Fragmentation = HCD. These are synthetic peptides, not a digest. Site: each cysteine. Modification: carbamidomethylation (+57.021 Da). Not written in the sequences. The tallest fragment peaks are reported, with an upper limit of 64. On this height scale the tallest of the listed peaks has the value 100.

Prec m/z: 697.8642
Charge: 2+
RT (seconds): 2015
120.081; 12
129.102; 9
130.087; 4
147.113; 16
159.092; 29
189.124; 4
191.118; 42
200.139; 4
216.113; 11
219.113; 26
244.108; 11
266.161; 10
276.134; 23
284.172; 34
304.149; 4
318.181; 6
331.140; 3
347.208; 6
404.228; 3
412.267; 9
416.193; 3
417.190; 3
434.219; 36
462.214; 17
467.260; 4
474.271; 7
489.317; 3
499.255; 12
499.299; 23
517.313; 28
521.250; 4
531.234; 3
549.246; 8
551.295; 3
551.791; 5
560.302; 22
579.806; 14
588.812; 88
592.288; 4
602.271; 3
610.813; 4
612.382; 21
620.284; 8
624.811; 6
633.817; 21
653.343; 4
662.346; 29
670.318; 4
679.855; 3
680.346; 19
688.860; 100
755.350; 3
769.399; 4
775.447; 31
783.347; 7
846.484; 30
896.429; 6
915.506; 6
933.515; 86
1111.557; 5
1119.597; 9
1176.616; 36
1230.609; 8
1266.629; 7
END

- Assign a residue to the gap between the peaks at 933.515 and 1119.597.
  The gap comes to 186.082. The residue that fits is tryptophan (W), residue mass 186.079.

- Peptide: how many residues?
  12 residues long.

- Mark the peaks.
  147.113 y1 | 284.172 y2 | 412.267 y3 | 499.299 y4 | 612.382 y5 | 775.447 y6 | 846.484 y7 | 933.515 y8 | 467.260 y8++ | 1119.597 y9 | 560.302 y9++ | 1176.616 y10 | 588.812 y10++ | 662.346 y11++ | 219.113 b2 | 276.134 b3 | 462.214 b4 | 549.246 b5 | 620.284 b6 | 783.347 b7 | 896.429 b8 | 1111.557 b10 | 624.811 b11++ | 129.102 y1-H2O | 130.087 y1-NH3 | 266.161 y2-H2O | 915.506 y8-H2O | 551.295 y9-H2O++ | 551.791 y9-NH3++ | 579.806 y10-H2O++ | 653.343 y11-H2O++ | 531.234 b5-H2O | 602.271 b6-H2O | 1230.609 b11-H2O | 191.118 a2 | 434.219 a4 | 521.250 a5 | 592.288 a6 | 755.350 a7 | 688.860 p-H2O++ | 216.113 internal GW-CO | 244.108 internal GW | 331.140 internal GWS | 120.081 immonium F | 159.092 immonium W

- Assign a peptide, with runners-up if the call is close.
  AFGWSAYLSKHK
P(correct): 99%
Lower-ranked matches: n/a

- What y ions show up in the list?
  y1, y2, y3, y4, y5, y6, y7, y8, y9, y10 and y11.

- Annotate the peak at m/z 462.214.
  m/z 462.214 represents b4, namely the first 4 residues (AFGW), charge 1+.